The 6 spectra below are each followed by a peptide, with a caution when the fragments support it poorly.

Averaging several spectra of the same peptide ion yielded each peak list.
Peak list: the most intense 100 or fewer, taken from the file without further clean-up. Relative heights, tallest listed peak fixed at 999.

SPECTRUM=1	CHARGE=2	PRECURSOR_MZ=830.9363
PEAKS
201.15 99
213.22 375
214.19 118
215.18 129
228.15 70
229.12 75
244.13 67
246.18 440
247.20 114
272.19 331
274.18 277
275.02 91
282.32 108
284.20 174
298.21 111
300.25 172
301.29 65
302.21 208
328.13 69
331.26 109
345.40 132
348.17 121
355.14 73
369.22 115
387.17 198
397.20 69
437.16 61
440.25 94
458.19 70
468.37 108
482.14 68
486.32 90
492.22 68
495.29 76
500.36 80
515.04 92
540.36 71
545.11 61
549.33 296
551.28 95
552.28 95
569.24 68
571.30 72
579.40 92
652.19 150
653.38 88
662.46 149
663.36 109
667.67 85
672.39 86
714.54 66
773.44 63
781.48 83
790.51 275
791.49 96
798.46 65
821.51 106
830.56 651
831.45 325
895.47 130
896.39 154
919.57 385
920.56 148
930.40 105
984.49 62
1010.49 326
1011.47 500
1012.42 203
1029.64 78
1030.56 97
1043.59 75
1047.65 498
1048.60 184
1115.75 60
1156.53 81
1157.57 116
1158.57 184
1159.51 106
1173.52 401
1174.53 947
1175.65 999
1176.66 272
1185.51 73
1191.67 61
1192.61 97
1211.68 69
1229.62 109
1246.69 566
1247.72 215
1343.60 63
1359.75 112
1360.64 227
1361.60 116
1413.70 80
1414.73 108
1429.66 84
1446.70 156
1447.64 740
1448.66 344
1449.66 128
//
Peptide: VN[+0.9840]SLAQQEQLGFVAR, 0.99
Cleavages seen: 13 of 14
Ions assigned:
m/z 215.18: b2
m/z 228.15: y2-H2O
m/z 229.12: y2-NH3
m/z 246.18: y2
m/z 274.18: a3
m/z 284.20: b3-H2O
m/z 302.21: b3
m/z 345.40: y3
m/z 387.17: a4
m/z 397.20: b4-H2O
m/z 458.19: a5
m/z 468.37: b5-H2O
m/z 486.32: b5
m/z 492.22: y4
m/z 549.33: y5
m/z 662.46: y6
m/z 773.44: y7-NH3
m/z 781.48: y14++
m/z 790.51: y7
m/z 791.49: y7 13C
m/z 919.57: y8
m/z 920.56: y8 13C
m/z 1029.64: y9-H2O
m/z 1030.56: y9-NH3
m/z 1047.65: y9
m/z 1048.60: y9 13C
m/z 1175.65: y10
m/z 1176.66: y10 13C
m/z 1229.62: y11-NH3
m/z 1246.69: y11
m/z 1247.72: y11 13C
m/z 1359.75: y12
m/z 1446.70: y13

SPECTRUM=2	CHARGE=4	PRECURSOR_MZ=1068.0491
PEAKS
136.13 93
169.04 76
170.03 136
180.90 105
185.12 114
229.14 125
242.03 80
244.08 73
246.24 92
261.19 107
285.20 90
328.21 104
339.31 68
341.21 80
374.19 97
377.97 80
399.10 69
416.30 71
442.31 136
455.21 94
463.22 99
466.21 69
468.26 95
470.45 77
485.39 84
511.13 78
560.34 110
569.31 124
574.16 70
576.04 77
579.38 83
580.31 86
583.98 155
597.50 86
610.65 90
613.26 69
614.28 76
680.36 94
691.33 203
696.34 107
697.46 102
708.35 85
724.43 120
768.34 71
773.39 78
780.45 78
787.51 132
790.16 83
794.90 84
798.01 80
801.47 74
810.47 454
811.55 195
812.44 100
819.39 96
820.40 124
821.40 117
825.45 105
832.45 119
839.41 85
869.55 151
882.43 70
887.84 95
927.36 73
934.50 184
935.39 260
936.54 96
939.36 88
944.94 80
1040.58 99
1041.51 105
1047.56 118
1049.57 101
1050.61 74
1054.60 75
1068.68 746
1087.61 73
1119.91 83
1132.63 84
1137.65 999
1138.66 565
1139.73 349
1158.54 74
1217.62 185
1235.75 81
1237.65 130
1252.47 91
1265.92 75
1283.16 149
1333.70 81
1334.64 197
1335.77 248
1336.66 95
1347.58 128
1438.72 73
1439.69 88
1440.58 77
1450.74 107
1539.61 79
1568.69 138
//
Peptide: VEVQGDLN[+0.9840]NALTQPQNQQQLNNVAVNSTLPTEPATVAPVR, 0.30; else VEVQGDLNN[+0.9840]ALTQPQNQQQLNNVAVNSTLPTEPATVAPVR, 0.20
The fragments leave the site open.
Ions assigned for the first candidate:
m/z 229.14: b2
m/z 328.21: b3
m/z 442.31: y4
m/z 470.45: y9++
m/z 696.34: y7-NH3
m/z 724.43: b7-NH3
m/z 810.47: y8
m/z 811.55: y8 13C
m/z 839.41: b8-NH3
m/z 939.36: y9
m/z 1040.58: y10
m/z 1041.51: b10
m/z 1137.65: y11
m/z 1138.66: y11 13C
m/z 1158.54: b21-H2O++
m/z 1237.65: b12-H2O
m/z 1333.70: y13-H2O
m/z 1438.72: y14
m/z 1450.74: b27-H2O++

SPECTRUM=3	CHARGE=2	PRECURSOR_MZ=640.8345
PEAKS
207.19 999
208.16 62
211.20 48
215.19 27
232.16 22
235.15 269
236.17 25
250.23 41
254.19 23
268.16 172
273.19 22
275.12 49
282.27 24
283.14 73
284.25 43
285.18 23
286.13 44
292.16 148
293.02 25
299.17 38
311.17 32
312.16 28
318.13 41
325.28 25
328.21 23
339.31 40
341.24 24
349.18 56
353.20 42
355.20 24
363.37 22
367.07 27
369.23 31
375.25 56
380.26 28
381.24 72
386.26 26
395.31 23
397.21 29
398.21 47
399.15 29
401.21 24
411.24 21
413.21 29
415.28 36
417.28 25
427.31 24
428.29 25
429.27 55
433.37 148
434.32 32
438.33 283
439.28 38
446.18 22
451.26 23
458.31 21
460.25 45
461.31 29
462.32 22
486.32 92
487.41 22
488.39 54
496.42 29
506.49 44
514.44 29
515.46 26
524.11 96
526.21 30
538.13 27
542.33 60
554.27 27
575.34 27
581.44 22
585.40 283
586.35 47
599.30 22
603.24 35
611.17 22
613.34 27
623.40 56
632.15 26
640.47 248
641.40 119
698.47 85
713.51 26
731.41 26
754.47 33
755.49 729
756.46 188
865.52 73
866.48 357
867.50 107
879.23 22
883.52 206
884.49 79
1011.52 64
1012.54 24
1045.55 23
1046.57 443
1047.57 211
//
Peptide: SFYQGLFGL[+6.0201]DK, 0.99
Cleavages seen: 7 of 10
Ions assigned:
m/z 207.19: a2
m/z 235.15: b2
m/z 380.26: b3-H2O
m/z 381.24: y3
m/z 398.21: b3
m/z 433.37: y8-H2O++
m/z 438.33: y4
m/z 439.28: y4 13C
m/z 524.11: y9++
m/z 526.21: b4
m/z 585.40: y5
m/z 586.35: y5 13C
m/z 698.47: y6
m/z 755.49: y7
m/z 756.46: y7 13C
m/z 865.52: y8-H2O
m/z 866.48: y8-NH3
m/z 867.50: y8-NH3 13C
m/z 883.52: y8
m/z 884.49: y8 13C
m/z 1046.57: y9
m/z 1047.57: y9 13C

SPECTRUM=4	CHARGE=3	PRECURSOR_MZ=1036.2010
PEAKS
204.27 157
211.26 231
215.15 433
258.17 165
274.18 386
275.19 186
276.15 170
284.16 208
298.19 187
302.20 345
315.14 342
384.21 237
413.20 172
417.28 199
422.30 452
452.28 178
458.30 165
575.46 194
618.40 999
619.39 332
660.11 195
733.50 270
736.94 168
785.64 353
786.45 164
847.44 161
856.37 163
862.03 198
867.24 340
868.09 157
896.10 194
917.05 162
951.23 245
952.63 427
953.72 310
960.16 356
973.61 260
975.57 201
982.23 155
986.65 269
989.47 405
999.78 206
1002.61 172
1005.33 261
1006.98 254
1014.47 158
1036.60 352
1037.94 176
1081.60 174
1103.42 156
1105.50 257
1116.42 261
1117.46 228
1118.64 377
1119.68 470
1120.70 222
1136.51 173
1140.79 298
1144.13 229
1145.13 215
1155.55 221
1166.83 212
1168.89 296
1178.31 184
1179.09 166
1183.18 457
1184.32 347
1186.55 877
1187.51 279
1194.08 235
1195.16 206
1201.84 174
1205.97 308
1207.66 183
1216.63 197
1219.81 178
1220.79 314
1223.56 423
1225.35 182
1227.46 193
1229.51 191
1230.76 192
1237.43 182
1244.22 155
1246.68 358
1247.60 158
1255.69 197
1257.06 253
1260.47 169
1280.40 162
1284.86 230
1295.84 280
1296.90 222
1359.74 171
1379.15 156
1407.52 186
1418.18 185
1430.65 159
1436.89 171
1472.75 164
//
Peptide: TLSDWDGVWQSVYPLLQSGKLDPVFQK, 0.99
Cleavages seen: 15 of 26
Ions assigned:
m/z 215.15: b2
m/z 258.17: y2-NH3
m/z 274.18: a3
m/z 275.19: y2
m/z 284.16: b3-H2O
m/z 302.20: b3
m/z 417.28: b4
m/z 422.30: y3
m/z 618.40: y5
m/z 619.39: y5 13C
m/z 733.50: y6
m/z 736.94: y13++
m/z 785.64: y14++
m/z 856.37: b8-H2O
m/z 867.24: y15++
m/z 960.16: y17++
m/z 1118.64: y10
m/z 1166.83: y20++
m/z 1246.68: y11
m/z 1247.60: y11 13C
m/z 1359.74: y12

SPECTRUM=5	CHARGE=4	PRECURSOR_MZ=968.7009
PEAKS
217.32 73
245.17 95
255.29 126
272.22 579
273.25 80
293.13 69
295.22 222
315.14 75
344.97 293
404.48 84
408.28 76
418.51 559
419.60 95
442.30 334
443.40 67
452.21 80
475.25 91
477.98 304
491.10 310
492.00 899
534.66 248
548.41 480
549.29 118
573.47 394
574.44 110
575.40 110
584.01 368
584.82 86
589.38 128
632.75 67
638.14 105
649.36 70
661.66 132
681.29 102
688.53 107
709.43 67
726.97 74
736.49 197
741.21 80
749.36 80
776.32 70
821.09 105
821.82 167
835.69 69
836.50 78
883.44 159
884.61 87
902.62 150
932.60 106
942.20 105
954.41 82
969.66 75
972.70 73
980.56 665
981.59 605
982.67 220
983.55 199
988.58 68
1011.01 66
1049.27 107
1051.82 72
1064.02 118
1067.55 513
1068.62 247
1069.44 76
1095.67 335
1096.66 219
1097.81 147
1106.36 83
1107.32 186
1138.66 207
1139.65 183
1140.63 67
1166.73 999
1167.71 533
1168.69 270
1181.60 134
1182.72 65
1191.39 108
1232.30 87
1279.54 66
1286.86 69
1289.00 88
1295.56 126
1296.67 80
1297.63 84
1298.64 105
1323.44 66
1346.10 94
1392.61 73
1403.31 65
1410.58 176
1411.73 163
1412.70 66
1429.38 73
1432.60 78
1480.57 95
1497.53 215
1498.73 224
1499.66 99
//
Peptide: RPVVHVFFIAPGC[+57.0215]C[+57.0215]YTGYSYSN[+0.9840]NNSPFYMGIPR, 0.65; else RPVVHVFFIAPGC[+57.0215]C[+57.0215]YTGYSYSNN[+0.9840]NSPFYMGIPR, 0.30; else RPVVHVFFIAPGC[+57.0215]C[+57.0215]YTGYSYSNNN[+0.9840]SPFYMGIPR, 0.05
The fragments leave the site open.
Ions assigned for the first candidate:
m/z 272.22: y2
m/z 295.22: b5++
m/z 344.97: b6++
m/z 418.51: b7++
m/z 442.30: y4
m/z 443.40: y4 13C
m/z 452.21: b4
m/z 492.00: b8++
m/z 548.41: b9++
m/z 573.47: y5
m/z 574.44: y5 13C
m/z 584.01: b10++
m/z 589.38: b5
m/z 688.53: b6
m/z 736.49: y6
m/z 741.21: b13++
m/z 749.36: y13++
m/z 821.09: b14++
m/z 883.44: y7
m/z 884.61: y7 13C
m/z 902.62: b15++
m/z 972.70: b17-H2O++
m/z 980.56: y8
m/z 1067.55: y9
m/z 1068.62: y9 13C
m/z 1095.67: b9
m/z 1096.66: b9 13C
m/z 1166.73: b10
m/z 1167.71: b10 13C
m/z 1181.60: y10
m/z 1182.72: y10 13C
m/z 1289.00: b22++
m/z 1295.56: y11
m/z 1296.67: y11 13C
m/z 1346.10: b23++
m/z 1392.61: y12-H2O
m/z 1403.31: b24++
m/z 1410.58: y12
m/z 1411.73: y12 13C

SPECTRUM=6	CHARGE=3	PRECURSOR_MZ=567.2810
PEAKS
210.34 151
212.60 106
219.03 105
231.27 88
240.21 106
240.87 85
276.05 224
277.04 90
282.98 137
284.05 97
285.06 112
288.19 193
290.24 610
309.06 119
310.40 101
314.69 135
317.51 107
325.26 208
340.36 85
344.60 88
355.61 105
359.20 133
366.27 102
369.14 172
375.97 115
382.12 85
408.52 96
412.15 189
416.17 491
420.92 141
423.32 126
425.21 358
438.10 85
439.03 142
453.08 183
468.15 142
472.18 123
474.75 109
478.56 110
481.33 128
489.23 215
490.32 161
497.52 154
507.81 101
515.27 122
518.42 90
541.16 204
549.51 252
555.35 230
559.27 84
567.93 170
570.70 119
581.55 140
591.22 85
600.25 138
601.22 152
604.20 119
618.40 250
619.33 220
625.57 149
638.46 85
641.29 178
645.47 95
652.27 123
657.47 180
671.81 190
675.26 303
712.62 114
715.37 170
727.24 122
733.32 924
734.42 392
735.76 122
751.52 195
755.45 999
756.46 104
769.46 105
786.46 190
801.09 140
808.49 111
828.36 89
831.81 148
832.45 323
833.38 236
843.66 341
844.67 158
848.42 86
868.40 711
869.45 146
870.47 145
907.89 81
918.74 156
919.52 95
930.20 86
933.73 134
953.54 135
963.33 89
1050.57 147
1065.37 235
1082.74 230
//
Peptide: YDHPELIVDESNLR, 0.99
Cleavages seen: 7 of 13
Ions assigned:
m/z 288.19: y2
m/z 416.17: b3
m/z 489.23: y4
m/z 618.40: y5
m/z 715.37: y6-H2O
m/z 733.32: y6
m/z 734.42: y6 13C
m/z 755.45: b6
m/z 756.46: b6 13C
m/z 832.45: y7
m/z 868.40: b7
m/z 869.45: b7 13C

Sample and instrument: Derived from Escherichia coli. Fragmentation by HCD. MS2 resolution: low (0.5 m/z tolerance).